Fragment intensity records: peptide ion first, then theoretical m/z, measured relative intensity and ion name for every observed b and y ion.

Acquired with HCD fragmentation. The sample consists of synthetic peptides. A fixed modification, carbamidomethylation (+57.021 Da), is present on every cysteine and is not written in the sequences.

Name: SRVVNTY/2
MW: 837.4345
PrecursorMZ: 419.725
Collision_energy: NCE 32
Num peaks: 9
182.081 699 y1
244.140 230 b2
278.664 10 b5++
283.129 200 y2
329.188 30 b6++
343.209 380 b3
442.277 599 b4
556.320 999 b5
657.368 270 b6

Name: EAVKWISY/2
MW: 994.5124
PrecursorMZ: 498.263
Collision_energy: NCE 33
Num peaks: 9
182.081 999 y1
201.087 90 b2
269.113 769 y2
614.330 100 b5
696.372 170 y5
727.414 70 b6
795.440 60 y6
814.446 30 b7
866.477 20 y7

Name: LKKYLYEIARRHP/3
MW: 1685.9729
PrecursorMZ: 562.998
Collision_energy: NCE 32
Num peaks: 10
116.071 120 y1
242.186 70 b2
253.130 20 y2
375.230 20 y6++
521.283 20 y8++
577.825 70 y9++
659.357 400 y10++
717.933 20 b11++
723.404 999 y11++
787.452 100 y12++

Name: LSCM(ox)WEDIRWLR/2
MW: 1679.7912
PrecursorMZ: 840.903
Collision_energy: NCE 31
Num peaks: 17
175.119 669 y1
201.123 60 b2
288.203 100 y2
361.154 150 b3
429.751 100 y6++
474.282 290 y3
508.189 70 b4
587.312 50 y8++
630.383 70 y4
697.305 30 b10++
740.845 40 y10++
743.468 999 y5
784.361 40 y11++
858.494 120 y6
938.338 160 b7
1207.523 40 b9
1506.687 60 b11

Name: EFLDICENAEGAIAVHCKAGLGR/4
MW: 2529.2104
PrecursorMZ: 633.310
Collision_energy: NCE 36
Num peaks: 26
175.119 160 y1
232.140 80 y2
277.118 250 b2
381.208 40 y7++
390.202 80 b3
402.246 260 y4
449.737 639 y8++
473.283 240 y5
499.272 260 y9++
505.229 220 b4
534.790 509 y10++
591.332 400 y11++
601.378 260 y6
626.851 170 y12++
655.362 999 y13++
719.883 350 y14++
755.401 230 y15++
761.409 689 y7
812.423 200 y16++
876.944 100 y17++
898.468 899 y8
956.959 80 y18++
997.536 320 y9
1068.573 460 y10
1181.657 90 y11
1309.716 90 y13

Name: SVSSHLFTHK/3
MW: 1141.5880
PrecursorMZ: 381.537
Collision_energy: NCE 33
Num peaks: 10
147.113 999 y1
187.108 350 b2
284.172 400 y2
385.219 300 y3
391.719 500 y6++
435.235 130 y7++
478.751 290 y8++
532.288 450 y4
645.372 609 y5
782.431 120 y6

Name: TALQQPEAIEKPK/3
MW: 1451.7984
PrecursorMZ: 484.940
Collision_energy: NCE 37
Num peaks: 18
147.113 110 y1
173.092 899 b2
244.166 999 y2
286.176 210 b3
307.697 40 y5++
343.216 10 y6++
372.261 370 y3
414.235 220 b4
456.263 300 y8++
501.303 450 y4
542.293 210 b5
614.387 320 y5
639.346 20 b6
685.424 589 y6
768.389 10 b7
814.467 170 y7
911.520 699 y8
1039.578 50 y9